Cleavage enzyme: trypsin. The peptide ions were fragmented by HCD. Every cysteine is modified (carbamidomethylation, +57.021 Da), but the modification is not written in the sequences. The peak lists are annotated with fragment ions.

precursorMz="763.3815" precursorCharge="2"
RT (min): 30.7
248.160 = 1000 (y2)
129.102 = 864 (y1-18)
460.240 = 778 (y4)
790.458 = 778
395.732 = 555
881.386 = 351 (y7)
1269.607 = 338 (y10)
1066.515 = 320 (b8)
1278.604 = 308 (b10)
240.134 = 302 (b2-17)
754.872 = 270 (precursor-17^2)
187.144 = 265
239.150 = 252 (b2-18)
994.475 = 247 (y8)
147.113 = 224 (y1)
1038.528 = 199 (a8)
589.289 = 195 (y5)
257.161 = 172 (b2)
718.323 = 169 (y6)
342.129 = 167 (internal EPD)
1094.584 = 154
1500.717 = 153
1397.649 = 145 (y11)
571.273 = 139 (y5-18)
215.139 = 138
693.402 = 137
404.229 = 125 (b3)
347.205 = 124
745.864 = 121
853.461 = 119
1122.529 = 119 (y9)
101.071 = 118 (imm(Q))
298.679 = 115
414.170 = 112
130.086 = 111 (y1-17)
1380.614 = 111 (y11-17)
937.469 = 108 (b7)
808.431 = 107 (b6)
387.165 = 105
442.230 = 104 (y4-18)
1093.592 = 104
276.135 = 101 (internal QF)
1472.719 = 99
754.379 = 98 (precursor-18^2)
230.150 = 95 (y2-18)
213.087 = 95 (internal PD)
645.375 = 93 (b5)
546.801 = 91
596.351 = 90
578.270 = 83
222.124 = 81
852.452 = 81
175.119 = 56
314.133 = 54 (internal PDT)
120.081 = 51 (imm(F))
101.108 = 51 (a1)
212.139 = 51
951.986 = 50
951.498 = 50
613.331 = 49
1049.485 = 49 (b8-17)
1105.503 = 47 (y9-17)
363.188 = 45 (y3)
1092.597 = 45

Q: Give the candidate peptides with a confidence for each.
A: KQFQLYEEPDTK
Assignment confidence: 99%